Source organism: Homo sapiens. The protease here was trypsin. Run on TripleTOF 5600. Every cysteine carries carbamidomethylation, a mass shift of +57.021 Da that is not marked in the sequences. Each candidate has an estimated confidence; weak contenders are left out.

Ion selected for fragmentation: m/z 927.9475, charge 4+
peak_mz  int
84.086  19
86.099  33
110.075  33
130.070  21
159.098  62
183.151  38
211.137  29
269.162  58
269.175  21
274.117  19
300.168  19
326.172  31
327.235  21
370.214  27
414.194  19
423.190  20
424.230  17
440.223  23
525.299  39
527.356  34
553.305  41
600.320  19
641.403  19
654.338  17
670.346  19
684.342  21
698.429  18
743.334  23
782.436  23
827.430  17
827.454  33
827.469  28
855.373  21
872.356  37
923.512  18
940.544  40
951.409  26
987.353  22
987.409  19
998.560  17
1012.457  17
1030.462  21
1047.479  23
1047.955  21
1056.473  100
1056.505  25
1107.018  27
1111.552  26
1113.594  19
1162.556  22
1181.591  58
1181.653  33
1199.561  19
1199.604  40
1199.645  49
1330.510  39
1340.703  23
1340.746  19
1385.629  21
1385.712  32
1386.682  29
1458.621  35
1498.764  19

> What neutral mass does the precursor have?
M = (m/z − 1.00728) × 4 = 3707.761 Da.

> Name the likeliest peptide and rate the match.
KVVSLNGELGDSWIVPLDNLTKDDLDEEEDTHL
Match confidence: very strong, 99%
Close rivals: none close

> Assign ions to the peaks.
269.162: y2 | 370.214: y3 | 743.334: y6 | 872.356: y7 | 987.409: y8 | 1330.510: y11 | 1458.621: y12 | 951.409: y16++ | 1056.473: y18++ | 1162.556: y20++ | 327.235: b3 | 527.356: b5 | 641.403: b6 | 698.429: b7 | 827.469: b8 | 940.544: b9 | 1199.645: b12 | 600.320: b12++ | 1385.712: b13 | 1498.764: b14 | 1047.479: y18-H2O++ | 1047.955: y18-NH3++ | 923.512: b9-NH3 | 684.342: b13-H2O++ | 1181.653: b22-NH3++ | 274.117: internal SW | 326.172: internal PLD | 86.099: imm L/I

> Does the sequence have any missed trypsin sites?
n = 2; after K1 and K22.

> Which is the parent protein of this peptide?
Podocalyxin (PODXL, O00592), residues 526 to 558.